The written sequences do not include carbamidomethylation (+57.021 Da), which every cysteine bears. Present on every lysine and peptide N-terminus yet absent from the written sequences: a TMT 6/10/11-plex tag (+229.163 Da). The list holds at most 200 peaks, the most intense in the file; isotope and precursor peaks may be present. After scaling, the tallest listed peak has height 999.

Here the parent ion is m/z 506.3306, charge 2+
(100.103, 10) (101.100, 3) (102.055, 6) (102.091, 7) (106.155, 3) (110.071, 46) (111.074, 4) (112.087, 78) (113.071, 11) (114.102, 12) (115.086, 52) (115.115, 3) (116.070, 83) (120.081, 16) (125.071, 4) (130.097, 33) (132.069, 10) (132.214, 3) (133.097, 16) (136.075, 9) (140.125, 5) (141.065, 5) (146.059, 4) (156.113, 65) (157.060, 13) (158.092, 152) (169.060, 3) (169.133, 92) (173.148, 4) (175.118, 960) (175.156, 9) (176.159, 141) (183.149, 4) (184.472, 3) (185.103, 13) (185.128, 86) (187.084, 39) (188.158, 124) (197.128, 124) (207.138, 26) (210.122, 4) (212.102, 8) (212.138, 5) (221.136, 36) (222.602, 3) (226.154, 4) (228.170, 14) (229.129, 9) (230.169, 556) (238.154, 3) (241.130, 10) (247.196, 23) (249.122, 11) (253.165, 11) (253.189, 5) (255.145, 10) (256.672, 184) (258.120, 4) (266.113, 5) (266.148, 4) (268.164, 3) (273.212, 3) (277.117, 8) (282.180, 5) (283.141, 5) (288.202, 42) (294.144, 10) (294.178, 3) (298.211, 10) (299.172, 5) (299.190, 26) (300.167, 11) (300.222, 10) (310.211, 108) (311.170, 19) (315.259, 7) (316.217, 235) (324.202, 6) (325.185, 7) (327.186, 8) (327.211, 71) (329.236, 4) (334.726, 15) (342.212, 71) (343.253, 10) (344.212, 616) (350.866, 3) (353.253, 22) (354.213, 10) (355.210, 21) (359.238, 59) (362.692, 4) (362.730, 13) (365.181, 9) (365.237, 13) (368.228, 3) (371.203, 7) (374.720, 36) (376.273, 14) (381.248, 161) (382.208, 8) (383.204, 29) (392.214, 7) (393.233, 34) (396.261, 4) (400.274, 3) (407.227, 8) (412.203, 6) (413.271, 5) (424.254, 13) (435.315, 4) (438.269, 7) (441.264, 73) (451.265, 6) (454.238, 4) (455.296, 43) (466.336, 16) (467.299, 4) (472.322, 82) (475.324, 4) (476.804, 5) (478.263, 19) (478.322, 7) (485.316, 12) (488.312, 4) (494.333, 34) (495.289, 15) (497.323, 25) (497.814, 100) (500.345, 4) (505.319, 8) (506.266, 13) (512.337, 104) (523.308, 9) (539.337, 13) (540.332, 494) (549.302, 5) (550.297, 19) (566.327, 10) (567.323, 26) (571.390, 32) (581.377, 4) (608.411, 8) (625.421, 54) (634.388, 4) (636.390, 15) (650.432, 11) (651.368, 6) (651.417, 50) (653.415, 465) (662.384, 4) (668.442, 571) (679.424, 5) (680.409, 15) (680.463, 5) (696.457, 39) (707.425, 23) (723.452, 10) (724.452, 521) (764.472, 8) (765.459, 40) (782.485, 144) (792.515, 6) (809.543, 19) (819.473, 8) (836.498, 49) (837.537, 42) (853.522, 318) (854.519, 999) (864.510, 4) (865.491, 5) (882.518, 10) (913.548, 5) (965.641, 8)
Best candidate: NPVLAIR (prob. 99%)
Molecular formula: C43[13C]4H83N12[15N]O11
Mass error: +2.7 ppm
Matched intensity: 64%
Cleavages seen: 6 of 6
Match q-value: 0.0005
Protein: Replication protein A subunit (NEMVEDRAFT_v1g171280, A7SJL0)
Position in protein: 384-390
Peak annotations:
| m/z | ion |
|---|---|
| 175.12 | y1 |
| 288.20 | y2 |
| 359.24 | y3 |
| 472.32 | y4 |
| 571.39 | y5 |
| 668.44 | y6 |
| 334.73 | y6^2+ |
| 344.21 | b1 |
| 441.26 | b2 |
| 540.33 | b3 |
| 653.42 | b4 |
| 724.45 | b5 |
| 837.54 | b6 |
| 158.09 | y1-NH3 |
| 342.21 | y3-NH3 |
| 455.30 | y4-NH3 |
| 651.42 | y6-NH3 |
| 523.31 | b3-NH3 |
| 636.39 | b4-NH3 |
| 707.43 | b5-NH3 |
| 316.22 | a1 |
| 413.27 | a2 |
| 512.34 | a3 |
| 625.42 | a4 |
| 696.46 | a5 |
| 809.54 | a6 |
| 497.32 | parent-H2O^2+ |
| 497.81 | parent-NH3^2+ |
| 169.13 | int. PV-CO |
| 185.13 | int. LA |
| 197.13 | int. PV |
| 298.21 | int. LAI |
| 310.21 | int. PVL |
| 381.25 | int. PVLA |
| 494.33 | int. PVLAI |
| 112.09 | R-NH3 immonium |
| 230.17 | intact tag |

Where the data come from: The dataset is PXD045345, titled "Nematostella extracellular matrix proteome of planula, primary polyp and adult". Organism: Nematostella vectensis. Experimental condition: material: decellularized mesoglea (extracellular matrix). Digestion enzyme: trypsin. The mass spectrometer used for acquisition was Q Exactive.